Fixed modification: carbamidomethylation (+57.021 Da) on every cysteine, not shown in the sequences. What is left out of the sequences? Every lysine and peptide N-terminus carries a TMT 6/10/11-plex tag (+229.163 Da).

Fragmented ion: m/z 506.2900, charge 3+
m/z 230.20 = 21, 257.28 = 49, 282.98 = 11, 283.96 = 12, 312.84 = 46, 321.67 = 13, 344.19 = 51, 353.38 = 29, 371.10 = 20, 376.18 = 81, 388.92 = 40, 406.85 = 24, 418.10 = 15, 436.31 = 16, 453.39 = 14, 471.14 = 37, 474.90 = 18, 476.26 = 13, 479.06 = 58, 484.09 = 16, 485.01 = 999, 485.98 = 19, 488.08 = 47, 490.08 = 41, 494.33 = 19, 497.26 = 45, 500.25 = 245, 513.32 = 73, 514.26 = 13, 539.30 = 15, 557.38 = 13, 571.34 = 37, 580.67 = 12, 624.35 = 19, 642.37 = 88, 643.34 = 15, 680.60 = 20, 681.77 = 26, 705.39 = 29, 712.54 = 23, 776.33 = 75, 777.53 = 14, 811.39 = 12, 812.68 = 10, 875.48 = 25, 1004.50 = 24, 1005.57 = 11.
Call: LQSM[Oxidation]AVEHK
How sure: 0.99
Elemental formula: C60[13C]8H115N15[15N]2O19S
Calculated mass: 1515.8485 Da
Matched intensity: 34%
From protein: Bifunctional purine biosynthetic protein ADE5,7 (ADE57, P07244)
Position in protein: 61-69
Protein's organism: Saccharomyces cerevisiae
Assignments:
- 500.25: prec-H2O 3+
- 642.37: y3
- 376.18: y1
- 776.33: b5
- 513.32: y2
- 257.28: y2 2+
- 388.92: b5 2+
- 571.34: b8 2+
- 705.39: b4
- 353.38: b4 2+
- 875.48: b6
- 406.85: y5 2+
- 1004.50: b7
- 643.34: y3 isotope
- 514.26: y2 isotope
- 1005.57: b7 isotope

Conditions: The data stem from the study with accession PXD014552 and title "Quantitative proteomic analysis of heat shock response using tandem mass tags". The material is from Saccharomyces cerevisiae. Experimental condition: run type: fraction series; method: TMT 2-plex, multinotch SPS-MS3, Orbitrap Fusion; fraction: fraction 20. Low-resolution MS/MS; allow 0.5 m/z on fragment masses.